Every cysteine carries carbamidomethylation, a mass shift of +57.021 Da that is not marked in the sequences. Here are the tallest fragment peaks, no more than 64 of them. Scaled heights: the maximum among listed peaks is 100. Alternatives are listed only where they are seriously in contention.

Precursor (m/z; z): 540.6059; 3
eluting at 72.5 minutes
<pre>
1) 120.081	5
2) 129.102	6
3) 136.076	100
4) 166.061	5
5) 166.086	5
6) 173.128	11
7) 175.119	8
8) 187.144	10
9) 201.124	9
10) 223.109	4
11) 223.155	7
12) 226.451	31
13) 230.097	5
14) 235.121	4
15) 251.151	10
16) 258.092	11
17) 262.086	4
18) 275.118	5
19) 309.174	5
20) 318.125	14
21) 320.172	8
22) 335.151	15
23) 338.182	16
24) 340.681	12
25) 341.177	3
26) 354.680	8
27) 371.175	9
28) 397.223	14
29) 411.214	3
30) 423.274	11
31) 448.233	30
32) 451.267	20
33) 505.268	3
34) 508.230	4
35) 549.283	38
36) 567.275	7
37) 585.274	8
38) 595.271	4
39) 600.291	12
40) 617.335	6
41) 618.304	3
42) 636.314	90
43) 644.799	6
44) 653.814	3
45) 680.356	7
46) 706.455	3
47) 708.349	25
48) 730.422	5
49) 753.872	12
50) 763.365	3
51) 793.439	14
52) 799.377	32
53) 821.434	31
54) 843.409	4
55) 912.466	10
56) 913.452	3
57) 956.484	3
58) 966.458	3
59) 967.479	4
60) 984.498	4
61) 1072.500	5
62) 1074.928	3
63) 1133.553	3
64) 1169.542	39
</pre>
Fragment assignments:
ion	m/z
immonium Y	136.076
a2	173.128
y1	175.119
b2	201.124
LH-CO internal	223.155
PC-CO internal	230.097
HP internal	235.121
LH internal	251.151
PC internal	258.092
y2-NH3	318.125
SLH-H2O internal	320.172
y2	335.151
SLH internal	338.182
b6++	354.680
PCL internal	371.175
b7++	411.214
a4	423.274
y3	448.233
b4	451.267
LHPC internal	508.230
y4	549.283
y9++	585.274
y5-H2O	618.304
y5	636.314
y10-H2O++	644.799
y10++	653.814
a6	680.356
b6	708.349
y12++	753.872
a7	793.439
y6	799.377
b7	821.434
y7	912.466
b8	984.498
y8	1072.500
y9	1169.542
First choice: LSLHPCLYSTLCR
Chance of being right: 0.99
Formula: C70H114N20O20S2; Calculated monoisotopic mass: 1618.7960 Da; Error: -0.1 ppm; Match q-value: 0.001; From protein: Laminin subunit alpha-5 (LAMA5, O15230); Organism: Homo sapiens; Measured neutral mass: 1618.796 Da

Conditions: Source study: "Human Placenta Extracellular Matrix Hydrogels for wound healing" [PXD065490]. Species of origin: Homo sapiens. The sample: material: decellularized placental extracellular matrix. The proteins had been digested by trypsin. Instrument | Orbitrap Exploris 480.